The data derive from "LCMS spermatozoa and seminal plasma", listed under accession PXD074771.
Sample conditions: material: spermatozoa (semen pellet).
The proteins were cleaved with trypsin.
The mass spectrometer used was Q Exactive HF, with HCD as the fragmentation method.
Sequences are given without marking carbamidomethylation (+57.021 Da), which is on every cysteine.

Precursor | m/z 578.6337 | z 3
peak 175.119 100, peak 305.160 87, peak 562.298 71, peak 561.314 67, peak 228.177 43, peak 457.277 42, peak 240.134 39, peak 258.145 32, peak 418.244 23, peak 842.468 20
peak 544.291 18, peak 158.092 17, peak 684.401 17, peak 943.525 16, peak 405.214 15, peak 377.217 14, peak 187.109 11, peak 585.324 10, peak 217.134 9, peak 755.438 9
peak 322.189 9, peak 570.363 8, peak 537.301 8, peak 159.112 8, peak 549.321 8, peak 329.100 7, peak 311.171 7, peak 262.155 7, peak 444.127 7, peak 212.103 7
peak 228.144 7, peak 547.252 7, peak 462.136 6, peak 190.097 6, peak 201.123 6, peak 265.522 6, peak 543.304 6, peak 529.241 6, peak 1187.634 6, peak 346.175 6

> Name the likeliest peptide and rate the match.
VSISCPFTSANLPNVK 99%

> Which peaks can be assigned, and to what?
[(457.277, "y4"), (570.363, "y5"), (684.401, "y6"), (755.438, "y7"), (842.468, "y8"), (943.525, "y9"), (1187.634, "y11"), (187.109, "b2"), (547.252, "b5"), (585.324, "y11-H2O++"), (529.241, "b5-H2O"), (159.112, "a2")]

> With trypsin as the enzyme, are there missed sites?
There are none.